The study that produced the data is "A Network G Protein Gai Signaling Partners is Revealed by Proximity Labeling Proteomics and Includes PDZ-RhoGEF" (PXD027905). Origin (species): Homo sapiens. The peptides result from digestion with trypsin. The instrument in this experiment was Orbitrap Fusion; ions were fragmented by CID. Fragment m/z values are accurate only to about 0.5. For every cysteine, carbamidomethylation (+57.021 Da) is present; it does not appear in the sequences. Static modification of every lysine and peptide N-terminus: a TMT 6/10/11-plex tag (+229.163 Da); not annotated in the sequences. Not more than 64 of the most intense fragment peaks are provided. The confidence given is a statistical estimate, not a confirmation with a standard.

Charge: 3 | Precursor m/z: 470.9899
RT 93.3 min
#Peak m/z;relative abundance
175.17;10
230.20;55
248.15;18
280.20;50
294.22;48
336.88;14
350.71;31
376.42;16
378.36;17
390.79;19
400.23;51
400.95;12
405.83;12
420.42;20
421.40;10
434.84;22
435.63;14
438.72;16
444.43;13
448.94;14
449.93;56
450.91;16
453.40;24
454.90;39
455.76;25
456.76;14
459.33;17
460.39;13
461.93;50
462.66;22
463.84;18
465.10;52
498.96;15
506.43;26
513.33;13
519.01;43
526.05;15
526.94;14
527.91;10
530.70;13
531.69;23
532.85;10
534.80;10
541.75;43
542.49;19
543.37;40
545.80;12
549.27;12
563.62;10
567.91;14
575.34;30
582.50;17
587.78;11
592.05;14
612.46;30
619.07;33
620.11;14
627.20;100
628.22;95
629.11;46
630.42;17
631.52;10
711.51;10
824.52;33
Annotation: y1 +R at 175.17 | y4 +APG at 400.23 | y5 +I at 513.33 | y6 +V at 612.46 | y7 +V at 711.51 | y8 +I at 824.52 | b1^2+ +K at 294.22 | b2^2+ +I at 350.71 | b4^2+ +VV at 449.93 | b5^2+ +I at 506.43 | b6^2+ +A at 541.75 | b8^2+ +PG at 619.07 | p-18^3+ at 465.10
ID: KIVVIAPGR
Estimated probability: 0.90
Alternative assignments: KLVPQLVR, 0.05
More than one sequence is compatible with the scan.
Calculated monoisotopic mass: 1409.9488 Da; Share of listed intensity explained: 27%; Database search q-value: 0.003; From protein: SWI/SNF-related matrix-associated actin-dependent regulator of chromatin subfamily A-like protein 1 (SMARCAL1, Q9NZC9); Location: 660-668; Neutral mass: 1409.948 Da